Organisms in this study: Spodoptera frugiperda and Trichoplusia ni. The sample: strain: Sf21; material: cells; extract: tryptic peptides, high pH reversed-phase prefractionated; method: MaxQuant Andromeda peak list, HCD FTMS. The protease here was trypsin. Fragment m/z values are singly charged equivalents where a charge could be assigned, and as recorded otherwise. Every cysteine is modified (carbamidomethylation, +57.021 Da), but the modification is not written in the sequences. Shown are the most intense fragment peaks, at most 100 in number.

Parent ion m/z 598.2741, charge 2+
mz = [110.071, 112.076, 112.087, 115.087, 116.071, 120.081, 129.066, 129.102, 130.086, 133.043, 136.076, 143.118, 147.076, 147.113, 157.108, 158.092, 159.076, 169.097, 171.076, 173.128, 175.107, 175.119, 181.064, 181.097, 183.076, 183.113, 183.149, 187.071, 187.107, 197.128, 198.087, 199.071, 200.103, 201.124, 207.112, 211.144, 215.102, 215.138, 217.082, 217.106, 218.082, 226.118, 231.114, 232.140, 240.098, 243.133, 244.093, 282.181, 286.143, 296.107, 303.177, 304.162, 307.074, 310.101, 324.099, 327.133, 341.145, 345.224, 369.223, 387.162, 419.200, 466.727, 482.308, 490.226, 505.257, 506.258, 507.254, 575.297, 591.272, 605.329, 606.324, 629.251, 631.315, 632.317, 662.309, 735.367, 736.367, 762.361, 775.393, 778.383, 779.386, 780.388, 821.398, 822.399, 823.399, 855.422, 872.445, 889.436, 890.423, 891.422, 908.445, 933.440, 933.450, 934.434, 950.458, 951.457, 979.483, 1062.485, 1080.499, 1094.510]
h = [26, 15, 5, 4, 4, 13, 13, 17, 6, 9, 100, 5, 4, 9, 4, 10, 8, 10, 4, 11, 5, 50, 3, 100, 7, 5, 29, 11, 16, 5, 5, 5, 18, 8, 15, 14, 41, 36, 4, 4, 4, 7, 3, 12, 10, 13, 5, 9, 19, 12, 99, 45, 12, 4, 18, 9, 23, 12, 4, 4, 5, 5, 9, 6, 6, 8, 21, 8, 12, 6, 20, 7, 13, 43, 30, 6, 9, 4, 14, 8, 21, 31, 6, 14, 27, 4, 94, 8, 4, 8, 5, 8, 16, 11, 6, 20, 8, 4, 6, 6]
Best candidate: YCPLATADER - 0.99
Chemical formula: C50H78N14O18S; Monoisotopic mass: 1194.5339 Da; Bond coverage: 7 of 9; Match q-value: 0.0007; Residues the ladder does not order: Y1-C2, A7-D8
Peak assignments: 136.076 imm Y; 872.445 y8+; 175.119 y1+; 304.162 y2+; 662.309 y6+; 324.099 b2+; 775.393 y7+; 591.272 y5+; 296.107 a2+; 158.092 y1-NH3+; 282.181 int PLA; 133.043 imm C(cam); 490.226 y4+; 112.087 imm R-NH3; 855.422 y8-NH3+; 157.108 y1-H2O+